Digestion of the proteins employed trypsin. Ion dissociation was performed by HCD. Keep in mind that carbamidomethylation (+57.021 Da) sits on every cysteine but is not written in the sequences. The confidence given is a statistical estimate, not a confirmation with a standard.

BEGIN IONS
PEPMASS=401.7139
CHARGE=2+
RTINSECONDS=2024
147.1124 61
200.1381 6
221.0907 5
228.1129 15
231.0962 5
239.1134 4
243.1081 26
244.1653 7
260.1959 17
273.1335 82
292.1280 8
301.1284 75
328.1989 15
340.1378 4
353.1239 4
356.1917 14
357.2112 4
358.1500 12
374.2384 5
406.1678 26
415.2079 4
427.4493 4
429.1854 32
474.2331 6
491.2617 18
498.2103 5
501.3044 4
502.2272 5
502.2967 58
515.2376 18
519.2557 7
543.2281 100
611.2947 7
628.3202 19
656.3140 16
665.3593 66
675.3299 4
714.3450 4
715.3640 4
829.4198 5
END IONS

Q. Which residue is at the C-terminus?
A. K, that is, lysine.

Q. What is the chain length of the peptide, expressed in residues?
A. 7 residues in total.

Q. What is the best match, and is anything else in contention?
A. HYGANIK (confident)

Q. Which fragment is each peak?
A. 543.23 = b5, 273.13 = a2, 301.13 = b2, 665.36 = y6, 147.11 = y1, 502.30 = y5, 429.19 = b4, 243.11 = int. GAN, 406.17 = int. YGAN, 628.32 = a6, 515.24 = a5, 260.20 = y2, 656.31 = b6, 356.19 = int. GANI, 358.15 = b3, 292.13 = int. YGA, 374.24 = y3, 221.09 = int. YG, 340.14 = b3-H2O, 357.21 = y3-NH3

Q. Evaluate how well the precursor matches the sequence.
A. Calculation gives m/z 401.7139, hence an error of -0.1 ppm.

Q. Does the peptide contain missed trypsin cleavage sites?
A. Count: 0.